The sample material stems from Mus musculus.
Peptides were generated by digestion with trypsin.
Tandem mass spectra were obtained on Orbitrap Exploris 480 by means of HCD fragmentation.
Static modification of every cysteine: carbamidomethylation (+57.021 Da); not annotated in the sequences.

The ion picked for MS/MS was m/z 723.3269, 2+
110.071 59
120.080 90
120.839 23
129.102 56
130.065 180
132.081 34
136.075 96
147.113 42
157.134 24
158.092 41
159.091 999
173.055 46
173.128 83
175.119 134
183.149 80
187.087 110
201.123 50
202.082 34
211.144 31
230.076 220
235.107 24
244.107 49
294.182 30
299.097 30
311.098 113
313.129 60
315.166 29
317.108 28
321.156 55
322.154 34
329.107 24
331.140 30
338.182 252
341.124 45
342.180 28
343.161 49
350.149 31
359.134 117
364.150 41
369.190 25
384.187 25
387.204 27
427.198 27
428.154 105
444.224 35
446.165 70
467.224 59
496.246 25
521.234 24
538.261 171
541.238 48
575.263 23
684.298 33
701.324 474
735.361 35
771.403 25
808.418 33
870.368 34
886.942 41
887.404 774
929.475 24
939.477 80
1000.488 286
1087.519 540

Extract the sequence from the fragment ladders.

For the precursor at m/z 723.3269 in charge state 2+, the neutral mass is 1444.639 Da.

For the y series, read from the C-terminus and start from water plus a proton (19.018):
y1 175.119: +156.101 = R
y2 338.182: +163.063 = Y
y3 467.224: +129.042 = E
y4 538.261: +71.037 = A
y5 701.324: +163.063 = Y
y6 887.404: +186.080 = W
y7 1000.488: +113.084 = L/I
y8 1087.519: +87.031 = S
From the end of the y ladder to the whole peptide (MH+): 358.13 = an unread stretch

b ladder as read from the N-terminus, with a proton (1.007) as the base:
b2 173.055: +172.048 = a gap that may be D + G (this step gives no order)
b3 359.134: +186.079 = W
b4 446.165: +87.031 = S

From these steps alone: [172.048]WSLWYAEYR. Any L could be I.

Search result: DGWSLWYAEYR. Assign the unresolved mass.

DG accounts for the 172.048 gap (calc. 172.048).
The peptide's calculated mass is 1444.641 Da.

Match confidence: 99%
Fragment ions:
Imm-Y 136.075
y1-NH3 158.092
Imm-W 159.091
b2 173.055
internal-SL-CO 173.128
y1 175.119
internal-SL 201.123
internal-YA 235.107
internal-GW 244.107
y2-NH3 321.156
internal-WY-CO 322.154
a3 331.140
y2 338.182
b3-H2O 341.124
internal-WY 350.149
b3 359.134
internal-YAE 364.150
internal-WSL-H2O 369.190
internal-WSL 387.204
b4-H2O 428.154
internal-GWSL 444.224
b4 446.165
y3 467.224
y4-NH3 521.234
y4 538.261
b5-H2O 541.238
y5-NH3 684.298
y5 701.324
y6-NH3 870.368
y6 887.404
y7 1000.488
y8 1087.519